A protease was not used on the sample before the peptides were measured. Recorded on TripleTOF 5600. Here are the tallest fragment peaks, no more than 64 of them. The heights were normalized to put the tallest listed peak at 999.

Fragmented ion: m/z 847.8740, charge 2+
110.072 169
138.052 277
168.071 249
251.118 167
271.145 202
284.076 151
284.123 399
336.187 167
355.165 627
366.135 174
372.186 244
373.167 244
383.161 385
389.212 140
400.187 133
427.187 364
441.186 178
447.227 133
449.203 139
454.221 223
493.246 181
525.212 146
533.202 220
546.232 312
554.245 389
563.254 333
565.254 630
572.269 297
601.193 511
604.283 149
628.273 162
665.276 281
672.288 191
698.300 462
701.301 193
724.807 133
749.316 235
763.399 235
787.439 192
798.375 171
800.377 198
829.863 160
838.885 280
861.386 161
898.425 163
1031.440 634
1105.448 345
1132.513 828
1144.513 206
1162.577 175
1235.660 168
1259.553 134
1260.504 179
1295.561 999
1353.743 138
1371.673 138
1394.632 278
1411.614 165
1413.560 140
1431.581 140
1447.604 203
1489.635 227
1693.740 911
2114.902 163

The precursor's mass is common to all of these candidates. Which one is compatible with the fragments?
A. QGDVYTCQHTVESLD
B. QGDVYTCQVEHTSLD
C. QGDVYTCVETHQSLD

The answer is B, QGDVYTCQVEHTSLD. Matched b and y fragment ions: 8 for A, 10 for B and 7 for C.

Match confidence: very strong, 99%
Explained peaks:
110.07 → imm(H)
372.19 → a4
383.16 → b4-NH3
400.19 → b4
563.25 → b5
572.27 → y5
672.29 → b12-H2O(2+)
701.30 → y6
724.81 → b13(2+)
800.38 → y7
1031.44 → y9
1105.45 → b10-H2O
1132.51 → y10
1295.56 → y11
1394.63 → y12
1431.58 → b13-NH3